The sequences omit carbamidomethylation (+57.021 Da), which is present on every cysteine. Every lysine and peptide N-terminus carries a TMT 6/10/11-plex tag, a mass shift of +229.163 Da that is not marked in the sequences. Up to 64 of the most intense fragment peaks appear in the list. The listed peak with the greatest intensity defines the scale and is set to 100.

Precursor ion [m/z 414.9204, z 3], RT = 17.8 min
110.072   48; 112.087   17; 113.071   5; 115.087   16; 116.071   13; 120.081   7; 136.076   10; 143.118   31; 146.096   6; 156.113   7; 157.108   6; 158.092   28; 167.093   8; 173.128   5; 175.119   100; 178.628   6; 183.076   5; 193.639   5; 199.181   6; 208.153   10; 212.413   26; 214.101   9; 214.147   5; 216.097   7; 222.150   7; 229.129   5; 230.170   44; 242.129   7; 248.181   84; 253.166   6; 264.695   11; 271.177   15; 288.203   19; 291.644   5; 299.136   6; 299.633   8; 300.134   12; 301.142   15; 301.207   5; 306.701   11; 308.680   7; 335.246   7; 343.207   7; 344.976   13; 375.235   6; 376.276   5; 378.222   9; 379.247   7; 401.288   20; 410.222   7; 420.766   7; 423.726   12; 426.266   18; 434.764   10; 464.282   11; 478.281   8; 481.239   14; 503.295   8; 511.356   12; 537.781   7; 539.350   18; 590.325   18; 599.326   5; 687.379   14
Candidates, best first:
1) RGLPSQSLR 99%
Modifications: only the fixed ones
Molecular formula: C50[13C]4H96N17[15N]O15
Calculated mass: 1241.7407 Da
Share of listed intensity explained: 38%
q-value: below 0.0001
Measured neutral mass: 1241.739 Da
Residues whose order the peaks leave open: none
Assignments: 175.119: y(1), 288.203: y(2), 375.235: y(3), 503.295: y(4), 590.325: y(5), 687.379: y(6), 193.639: b(1)++, 222.150: b(2)++, 434.764: b(6)++, 478.281: b(7)++, 157.108: y(1)-H2O, 158.092: y(1)-NH3, 271.177: y(2)-NH3, 426.266: b(2)-NH3, 539.350: b(3)-NH3, 112.087: Imm-R-NH3, 230.170: tag ion

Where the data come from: The material is from Synechococcus elongatus PCC 7942 = FACHB-805. Proteomic analysis of a Synechococcus elongatus PCC 7942 strain engineered for inducible sucrose secretion, to see how sucrose export changes the proteome. Samples were TMT-labelled and pooled, so the single run holds several conditions mixed together. Sample details: strain: PCC 7942. The protease used was trypsin. Acquired on Q Exactive HF.